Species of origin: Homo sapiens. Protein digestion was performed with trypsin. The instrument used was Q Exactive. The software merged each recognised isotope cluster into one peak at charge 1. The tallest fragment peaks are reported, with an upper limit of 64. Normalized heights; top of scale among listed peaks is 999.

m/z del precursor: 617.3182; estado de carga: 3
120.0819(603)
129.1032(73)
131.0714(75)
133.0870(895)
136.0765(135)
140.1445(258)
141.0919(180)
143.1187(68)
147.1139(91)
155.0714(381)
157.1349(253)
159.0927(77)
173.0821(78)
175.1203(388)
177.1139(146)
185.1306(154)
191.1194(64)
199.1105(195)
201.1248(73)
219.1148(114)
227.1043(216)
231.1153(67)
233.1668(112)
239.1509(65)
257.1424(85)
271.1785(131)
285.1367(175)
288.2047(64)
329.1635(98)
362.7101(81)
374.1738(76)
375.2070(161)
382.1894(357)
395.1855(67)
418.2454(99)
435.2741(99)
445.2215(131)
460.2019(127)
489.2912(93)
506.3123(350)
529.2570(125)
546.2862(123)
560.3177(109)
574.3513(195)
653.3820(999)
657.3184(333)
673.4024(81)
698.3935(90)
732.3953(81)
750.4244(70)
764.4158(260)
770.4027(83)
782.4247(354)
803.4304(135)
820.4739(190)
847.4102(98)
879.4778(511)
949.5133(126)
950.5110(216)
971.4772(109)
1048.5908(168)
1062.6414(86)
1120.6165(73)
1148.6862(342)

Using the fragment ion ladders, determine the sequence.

Converting the precursor at m/z 617.3182 (3+) to neutral mass gives 1848.933 Da.

y ions: C-terminus first, starting mass water plus a proton (19.018):
y1 175.1203: +156.1025 = R
y2 288.2047: +113.0844 = L/I
y3 435.2741: +147.0694 = F
y4 506.3123: +71.0382 = A
y5 653.3820: +147.0697 = F
y6 782.4247: +129.0427 = E
y7 879.4778: +97.0531 = P
Between the last y ion and the whole peptide (MH+): 970.46 = an open gap

b-ion series, N-terminus onward, starting at 1.007 (a proton):
b? 382.1894: +381.1821 = an open gap
b? 529.2570: +147.0676 = F
b? 657.3184: +128.0614 = Q
b? 770.4027: +113.0843 = L/I
b? 971.4772: +201.0745 = a gap consistent with N + S

Together the steps give {381.1821}FQL{201.0745}PEFAFLR, with each open stretch written as its mass. Any L could be I.

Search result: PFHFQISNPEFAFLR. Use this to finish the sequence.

PFH accounts for the 381.1821 gap (calc. 381.180).
SN accounts for the 201.0745 gap (calc. 201.075).
Whole peptide: calculated 1848.931 Da, measured 1848.933.

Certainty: 0.99
Ion assignments: 120.08 immonium F | 175.12 y1 | 191.12 FA-CO internal | 199.11 PE-CO internal | 201.12 IS internal | 219.11 FA internal | 227.10 PE internal | 257.14 FH-CO internal | 271.18 y2-NH3 | 285.14 FH internal | 288.20 y2 | 329.16 b5++ | 374.17 PEF internal | 382.19 b3 | 418.25 y3-NH3 | 435.27 y3 | 506.31 y4 | 529.26 b4 | 653.38 y5 | 657.32 b5 | 764.42 y6-H2O | 770.40 b6 | 782.42 y6 | 879.48 y7 | 971.48 b8